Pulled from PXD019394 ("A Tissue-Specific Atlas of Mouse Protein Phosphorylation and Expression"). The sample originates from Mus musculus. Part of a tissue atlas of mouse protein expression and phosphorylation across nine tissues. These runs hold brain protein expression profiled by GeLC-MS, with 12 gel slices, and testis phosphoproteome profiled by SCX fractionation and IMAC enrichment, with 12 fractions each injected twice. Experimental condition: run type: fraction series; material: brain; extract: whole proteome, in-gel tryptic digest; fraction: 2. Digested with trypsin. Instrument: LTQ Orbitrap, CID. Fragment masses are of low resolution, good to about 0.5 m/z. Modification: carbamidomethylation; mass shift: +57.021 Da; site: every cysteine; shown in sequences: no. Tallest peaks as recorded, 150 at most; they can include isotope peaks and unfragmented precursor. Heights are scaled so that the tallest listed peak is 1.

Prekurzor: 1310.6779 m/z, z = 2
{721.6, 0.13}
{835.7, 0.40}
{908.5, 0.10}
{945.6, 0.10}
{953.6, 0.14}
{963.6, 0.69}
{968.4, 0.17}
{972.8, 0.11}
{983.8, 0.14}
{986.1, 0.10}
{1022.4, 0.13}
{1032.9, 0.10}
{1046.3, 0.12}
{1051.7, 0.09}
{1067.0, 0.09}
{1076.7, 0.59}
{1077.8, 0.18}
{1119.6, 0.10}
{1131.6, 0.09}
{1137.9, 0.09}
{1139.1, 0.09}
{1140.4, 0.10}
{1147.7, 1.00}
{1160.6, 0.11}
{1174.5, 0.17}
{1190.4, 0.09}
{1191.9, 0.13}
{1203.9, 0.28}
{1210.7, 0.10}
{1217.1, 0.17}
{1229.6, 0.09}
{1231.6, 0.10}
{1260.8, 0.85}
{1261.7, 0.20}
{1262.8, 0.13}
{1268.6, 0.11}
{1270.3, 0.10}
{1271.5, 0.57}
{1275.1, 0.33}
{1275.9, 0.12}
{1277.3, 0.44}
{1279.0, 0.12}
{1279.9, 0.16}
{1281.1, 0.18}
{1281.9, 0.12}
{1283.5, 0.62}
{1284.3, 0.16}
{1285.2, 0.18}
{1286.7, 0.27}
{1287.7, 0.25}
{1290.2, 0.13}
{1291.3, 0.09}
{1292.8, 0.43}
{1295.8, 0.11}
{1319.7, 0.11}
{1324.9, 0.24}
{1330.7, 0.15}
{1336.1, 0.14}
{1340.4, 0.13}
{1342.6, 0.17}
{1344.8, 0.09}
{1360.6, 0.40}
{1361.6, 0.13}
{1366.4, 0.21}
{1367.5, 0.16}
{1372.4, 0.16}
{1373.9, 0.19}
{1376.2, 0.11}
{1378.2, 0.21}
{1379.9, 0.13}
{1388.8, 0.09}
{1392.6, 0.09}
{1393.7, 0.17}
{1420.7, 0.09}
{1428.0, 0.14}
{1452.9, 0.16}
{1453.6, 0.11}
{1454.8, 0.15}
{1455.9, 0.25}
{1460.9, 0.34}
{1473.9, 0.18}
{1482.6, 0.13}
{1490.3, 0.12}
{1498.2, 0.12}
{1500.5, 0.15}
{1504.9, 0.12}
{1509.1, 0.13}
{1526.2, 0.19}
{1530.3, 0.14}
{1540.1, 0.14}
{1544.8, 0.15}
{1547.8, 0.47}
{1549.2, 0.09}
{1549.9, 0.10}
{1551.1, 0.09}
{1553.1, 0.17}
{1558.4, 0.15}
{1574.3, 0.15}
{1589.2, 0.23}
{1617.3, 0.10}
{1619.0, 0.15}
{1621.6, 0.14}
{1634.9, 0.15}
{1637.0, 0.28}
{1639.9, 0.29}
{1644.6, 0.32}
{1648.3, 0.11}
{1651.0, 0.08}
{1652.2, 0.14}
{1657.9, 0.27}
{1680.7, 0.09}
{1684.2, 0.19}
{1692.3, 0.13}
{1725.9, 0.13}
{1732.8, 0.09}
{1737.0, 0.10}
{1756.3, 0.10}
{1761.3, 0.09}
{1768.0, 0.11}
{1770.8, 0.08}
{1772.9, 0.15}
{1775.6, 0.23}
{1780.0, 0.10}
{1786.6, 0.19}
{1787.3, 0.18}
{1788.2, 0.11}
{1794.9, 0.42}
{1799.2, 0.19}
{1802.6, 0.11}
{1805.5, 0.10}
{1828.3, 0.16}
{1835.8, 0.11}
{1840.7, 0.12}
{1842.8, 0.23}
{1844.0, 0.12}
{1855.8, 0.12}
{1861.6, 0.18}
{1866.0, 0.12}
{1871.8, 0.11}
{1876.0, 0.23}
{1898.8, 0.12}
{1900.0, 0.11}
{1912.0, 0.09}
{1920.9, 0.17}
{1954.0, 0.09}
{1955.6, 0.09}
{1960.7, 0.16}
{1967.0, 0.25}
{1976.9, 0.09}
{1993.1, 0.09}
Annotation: 721.6 (y6+); 835.7 (y7+ +N); 963.6 (y8+ +Q); 1076.7 (y9+ +L); 1147.7 (y10+ +A); 1260.8 (y11+ +L); 1373.9 (y12+ +L); 1460.9 (y13+ +S); 1547.8 (y14+ +S); 1634.9 (y15+ +S); 1794.9 (y16+ +C); 1866.0 (y17+ +A); 1967.0 (y18+ +T); 1160.6 (b12+); 1360.6 (b14+ +SL); 1473.9 (b15+ +L); 1544.8 (b16+ +A); 1657.9 (b17+ +L); 945.6 (y8-H2O+); 1229.6 (b13-H2O+); 1342.6 (b14-H2O+); 1639.9 (b17-H2O+); 1768.0 (b18-H2O+); 1954.0 (b20-NH3+); 1077.8 (y9+ iso1); 1261.7 (y11+ iso1); 1361.6 (b14+ iso1)
Match: GPSIALDTACSSSLLALQNAYQAIR
Posterior probability: 99%
Theoretical neutral mass: 2619.3327 Da | Intensity explained: 30% | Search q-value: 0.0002 | Protein match: Fatty acid synthase (Fasn, P19096) | Residues: 152-176 | Species: Mus musculus | Order taken from the database: G1-D7, A20-R25